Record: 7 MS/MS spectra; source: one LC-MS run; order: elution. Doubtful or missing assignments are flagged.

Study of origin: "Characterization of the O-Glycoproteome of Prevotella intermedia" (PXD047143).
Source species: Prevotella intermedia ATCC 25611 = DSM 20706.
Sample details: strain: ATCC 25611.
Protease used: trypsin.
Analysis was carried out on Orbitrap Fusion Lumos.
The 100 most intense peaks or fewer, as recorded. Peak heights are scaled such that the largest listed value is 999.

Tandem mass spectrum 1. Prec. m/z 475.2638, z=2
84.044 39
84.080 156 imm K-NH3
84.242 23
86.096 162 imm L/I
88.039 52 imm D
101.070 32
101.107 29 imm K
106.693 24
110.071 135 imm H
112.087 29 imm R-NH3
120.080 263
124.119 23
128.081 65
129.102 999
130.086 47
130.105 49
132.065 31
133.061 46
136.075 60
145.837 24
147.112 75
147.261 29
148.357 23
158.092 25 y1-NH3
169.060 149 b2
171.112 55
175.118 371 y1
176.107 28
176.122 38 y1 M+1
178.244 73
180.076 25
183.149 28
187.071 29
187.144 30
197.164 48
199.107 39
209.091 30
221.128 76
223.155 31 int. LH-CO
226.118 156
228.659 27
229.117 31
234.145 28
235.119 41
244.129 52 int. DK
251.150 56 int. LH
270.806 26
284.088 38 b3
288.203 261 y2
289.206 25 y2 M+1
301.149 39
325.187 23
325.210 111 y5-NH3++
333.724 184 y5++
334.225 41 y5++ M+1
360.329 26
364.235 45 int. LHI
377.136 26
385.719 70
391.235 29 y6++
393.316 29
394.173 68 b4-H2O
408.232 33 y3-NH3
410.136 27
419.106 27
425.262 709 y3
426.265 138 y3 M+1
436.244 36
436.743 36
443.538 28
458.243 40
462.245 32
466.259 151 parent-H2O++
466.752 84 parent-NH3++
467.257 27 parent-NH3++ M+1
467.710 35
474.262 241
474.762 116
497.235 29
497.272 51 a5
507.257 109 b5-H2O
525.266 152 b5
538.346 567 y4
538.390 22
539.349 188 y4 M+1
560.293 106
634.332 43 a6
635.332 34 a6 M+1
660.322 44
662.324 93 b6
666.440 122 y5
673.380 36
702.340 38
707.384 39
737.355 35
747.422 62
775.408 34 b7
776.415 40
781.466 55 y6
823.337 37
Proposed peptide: AD[Dehydrated]DKLHIR
Assignment confidence: good, 90%
Competing matches: none

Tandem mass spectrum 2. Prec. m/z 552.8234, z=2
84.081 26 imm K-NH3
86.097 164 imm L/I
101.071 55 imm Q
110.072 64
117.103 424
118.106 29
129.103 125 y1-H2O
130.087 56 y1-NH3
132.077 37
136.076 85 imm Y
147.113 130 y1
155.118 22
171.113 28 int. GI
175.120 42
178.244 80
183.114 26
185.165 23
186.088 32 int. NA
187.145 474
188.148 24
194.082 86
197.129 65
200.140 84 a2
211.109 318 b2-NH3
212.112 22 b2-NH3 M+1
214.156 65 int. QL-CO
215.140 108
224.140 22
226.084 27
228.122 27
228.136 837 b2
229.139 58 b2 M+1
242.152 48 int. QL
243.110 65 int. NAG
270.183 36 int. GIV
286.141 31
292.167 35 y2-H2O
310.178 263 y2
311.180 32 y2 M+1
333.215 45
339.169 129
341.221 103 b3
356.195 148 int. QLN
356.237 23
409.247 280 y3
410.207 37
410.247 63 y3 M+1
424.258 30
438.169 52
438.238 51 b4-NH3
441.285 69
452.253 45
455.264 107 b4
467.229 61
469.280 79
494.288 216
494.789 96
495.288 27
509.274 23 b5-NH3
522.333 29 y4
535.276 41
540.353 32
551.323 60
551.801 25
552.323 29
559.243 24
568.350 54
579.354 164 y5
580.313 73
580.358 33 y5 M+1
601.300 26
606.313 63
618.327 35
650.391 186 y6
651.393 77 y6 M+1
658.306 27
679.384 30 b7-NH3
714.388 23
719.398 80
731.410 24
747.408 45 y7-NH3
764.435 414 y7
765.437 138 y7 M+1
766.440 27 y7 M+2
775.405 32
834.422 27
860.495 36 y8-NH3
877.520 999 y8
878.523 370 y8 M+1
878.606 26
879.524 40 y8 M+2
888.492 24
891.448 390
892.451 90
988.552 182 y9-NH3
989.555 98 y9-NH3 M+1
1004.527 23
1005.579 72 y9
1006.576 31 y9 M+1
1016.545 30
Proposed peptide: VQLNAGIVYK
Assignment confidence: firm, 99%
Competing matches: none

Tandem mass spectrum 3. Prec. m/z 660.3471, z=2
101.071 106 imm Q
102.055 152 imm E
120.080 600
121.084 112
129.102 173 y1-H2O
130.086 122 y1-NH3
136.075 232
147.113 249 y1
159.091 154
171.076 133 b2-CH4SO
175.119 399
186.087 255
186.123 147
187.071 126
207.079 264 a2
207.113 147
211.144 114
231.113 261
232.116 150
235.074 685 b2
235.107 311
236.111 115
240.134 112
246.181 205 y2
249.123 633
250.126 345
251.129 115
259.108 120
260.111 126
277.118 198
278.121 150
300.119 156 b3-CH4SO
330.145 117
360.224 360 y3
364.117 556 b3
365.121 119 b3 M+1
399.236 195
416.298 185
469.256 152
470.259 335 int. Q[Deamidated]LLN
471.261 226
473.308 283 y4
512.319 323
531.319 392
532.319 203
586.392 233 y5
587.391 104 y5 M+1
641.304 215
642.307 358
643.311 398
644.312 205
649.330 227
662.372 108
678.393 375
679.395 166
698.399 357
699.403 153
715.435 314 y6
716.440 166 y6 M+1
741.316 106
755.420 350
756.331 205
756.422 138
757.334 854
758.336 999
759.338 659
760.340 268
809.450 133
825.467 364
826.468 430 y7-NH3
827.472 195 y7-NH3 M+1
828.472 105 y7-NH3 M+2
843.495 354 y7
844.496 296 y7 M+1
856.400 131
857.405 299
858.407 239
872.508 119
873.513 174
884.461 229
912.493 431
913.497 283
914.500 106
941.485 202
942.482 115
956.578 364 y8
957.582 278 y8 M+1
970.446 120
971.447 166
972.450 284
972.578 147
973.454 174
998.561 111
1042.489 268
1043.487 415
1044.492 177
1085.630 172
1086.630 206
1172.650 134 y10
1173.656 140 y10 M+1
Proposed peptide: M[Oxidation]SELQQ[Deamidated]LLNVK
Assignment confidence: firm, 98%
Competing matches: none

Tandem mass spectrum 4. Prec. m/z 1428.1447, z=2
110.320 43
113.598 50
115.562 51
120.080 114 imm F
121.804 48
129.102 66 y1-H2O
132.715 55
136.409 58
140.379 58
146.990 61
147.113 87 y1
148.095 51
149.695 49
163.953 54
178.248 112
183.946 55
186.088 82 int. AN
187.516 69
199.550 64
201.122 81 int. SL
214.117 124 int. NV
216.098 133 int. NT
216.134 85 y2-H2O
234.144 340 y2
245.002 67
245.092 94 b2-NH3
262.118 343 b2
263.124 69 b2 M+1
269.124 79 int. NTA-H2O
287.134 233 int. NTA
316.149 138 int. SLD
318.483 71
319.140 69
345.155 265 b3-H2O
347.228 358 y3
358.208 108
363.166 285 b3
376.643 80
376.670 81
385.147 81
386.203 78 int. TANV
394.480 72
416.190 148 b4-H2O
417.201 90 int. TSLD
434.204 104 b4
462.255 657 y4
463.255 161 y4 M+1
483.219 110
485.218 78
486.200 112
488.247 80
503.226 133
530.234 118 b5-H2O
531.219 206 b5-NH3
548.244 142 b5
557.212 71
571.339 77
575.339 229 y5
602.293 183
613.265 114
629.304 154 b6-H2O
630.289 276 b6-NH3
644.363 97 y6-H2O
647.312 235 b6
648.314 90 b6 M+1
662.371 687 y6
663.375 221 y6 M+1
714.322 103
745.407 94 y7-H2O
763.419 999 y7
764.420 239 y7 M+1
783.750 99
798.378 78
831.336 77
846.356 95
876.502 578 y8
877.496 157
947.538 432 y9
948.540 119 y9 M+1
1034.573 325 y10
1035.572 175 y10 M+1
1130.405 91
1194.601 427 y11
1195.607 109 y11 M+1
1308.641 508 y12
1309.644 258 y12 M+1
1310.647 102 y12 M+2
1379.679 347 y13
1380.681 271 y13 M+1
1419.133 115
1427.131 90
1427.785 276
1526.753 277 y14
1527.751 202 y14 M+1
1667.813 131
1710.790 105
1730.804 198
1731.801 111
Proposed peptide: FNTANVMDMNGMFANC[Carbamidomethyl]SALTSLDLSK isolated at M+3
Assignment confidence: firm, 98%
Competing matches: none

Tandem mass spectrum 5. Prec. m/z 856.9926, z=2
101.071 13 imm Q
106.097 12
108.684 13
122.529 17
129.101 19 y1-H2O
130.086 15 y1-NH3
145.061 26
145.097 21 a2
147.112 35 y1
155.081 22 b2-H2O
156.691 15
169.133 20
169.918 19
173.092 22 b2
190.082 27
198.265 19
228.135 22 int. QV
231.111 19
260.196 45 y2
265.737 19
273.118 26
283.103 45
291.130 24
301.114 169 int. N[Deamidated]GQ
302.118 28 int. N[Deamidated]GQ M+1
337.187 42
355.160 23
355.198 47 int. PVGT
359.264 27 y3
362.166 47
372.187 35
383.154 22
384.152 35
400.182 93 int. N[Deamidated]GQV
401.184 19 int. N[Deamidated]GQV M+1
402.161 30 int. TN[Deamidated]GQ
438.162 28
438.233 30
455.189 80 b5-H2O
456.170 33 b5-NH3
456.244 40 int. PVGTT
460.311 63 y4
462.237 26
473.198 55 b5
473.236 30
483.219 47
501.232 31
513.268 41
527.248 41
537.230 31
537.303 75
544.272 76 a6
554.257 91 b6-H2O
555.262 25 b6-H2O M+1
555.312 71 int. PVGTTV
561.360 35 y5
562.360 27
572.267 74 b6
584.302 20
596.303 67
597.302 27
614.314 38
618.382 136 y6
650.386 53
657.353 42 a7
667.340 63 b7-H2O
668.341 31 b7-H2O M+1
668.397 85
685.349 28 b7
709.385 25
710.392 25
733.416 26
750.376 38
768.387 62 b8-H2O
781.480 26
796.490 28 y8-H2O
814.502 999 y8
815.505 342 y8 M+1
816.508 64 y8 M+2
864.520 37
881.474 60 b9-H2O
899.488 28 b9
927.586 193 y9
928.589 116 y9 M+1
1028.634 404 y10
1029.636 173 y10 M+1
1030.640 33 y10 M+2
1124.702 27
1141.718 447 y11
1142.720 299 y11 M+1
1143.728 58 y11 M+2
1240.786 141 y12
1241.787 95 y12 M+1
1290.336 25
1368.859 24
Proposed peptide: ATN[Deamidated]GQVLTIPVGTTVLK
Assignment confidence: good, 95%
Competing matches: none

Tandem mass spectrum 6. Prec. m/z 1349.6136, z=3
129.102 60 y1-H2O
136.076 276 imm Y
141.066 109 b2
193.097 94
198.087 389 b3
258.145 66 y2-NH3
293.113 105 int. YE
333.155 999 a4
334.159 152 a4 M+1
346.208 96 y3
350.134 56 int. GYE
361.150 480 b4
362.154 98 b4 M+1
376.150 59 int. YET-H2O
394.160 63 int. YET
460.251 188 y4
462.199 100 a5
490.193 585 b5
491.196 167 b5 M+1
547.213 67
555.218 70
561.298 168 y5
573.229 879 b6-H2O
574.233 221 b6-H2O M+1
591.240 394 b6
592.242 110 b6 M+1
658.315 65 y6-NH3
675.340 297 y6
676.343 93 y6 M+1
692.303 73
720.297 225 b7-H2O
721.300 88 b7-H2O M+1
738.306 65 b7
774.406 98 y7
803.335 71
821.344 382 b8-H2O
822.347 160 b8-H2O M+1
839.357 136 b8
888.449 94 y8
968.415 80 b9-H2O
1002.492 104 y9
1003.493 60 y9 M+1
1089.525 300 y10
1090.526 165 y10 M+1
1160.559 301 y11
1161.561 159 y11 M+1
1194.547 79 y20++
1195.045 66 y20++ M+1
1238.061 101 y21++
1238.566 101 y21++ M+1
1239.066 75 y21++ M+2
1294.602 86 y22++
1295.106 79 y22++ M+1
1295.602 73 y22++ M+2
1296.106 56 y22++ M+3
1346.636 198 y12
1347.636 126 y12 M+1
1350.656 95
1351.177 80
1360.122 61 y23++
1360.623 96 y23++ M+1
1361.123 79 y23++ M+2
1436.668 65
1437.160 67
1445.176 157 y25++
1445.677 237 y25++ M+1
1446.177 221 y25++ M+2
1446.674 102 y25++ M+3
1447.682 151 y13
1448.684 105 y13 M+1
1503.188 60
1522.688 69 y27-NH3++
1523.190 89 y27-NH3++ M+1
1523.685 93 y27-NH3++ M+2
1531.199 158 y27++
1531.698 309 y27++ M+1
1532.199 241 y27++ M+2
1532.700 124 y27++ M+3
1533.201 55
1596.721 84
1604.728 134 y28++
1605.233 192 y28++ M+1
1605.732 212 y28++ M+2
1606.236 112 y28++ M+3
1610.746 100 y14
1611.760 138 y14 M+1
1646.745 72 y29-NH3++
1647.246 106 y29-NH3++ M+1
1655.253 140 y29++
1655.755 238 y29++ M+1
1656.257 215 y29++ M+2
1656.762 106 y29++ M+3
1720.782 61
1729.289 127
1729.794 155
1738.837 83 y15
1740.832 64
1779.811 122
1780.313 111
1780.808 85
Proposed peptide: [Delta:H(2)C(2)]-GGGYETFTFGDGLMLSHYAYDKYTWASNNVNTNAQK
Assignment confidence: good, 90%
Competing matches: none

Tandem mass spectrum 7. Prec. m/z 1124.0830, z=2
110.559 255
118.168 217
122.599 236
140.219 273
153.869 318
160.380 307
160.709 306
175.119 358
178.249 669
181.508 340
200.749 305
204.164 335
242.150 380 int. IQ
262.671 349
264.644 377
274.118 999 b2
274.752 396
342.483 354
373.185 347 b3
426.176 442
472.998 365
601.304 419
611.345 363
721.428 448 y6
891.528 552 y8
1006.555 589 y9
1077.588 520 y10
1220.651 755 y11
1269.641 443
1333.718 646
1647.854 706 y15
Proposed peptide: SWVNINEALE[Methyl]ADAVIQGYIK
Assignment confidence: tentative, 40%
Competing matches: something unlisted (tentative, 60%)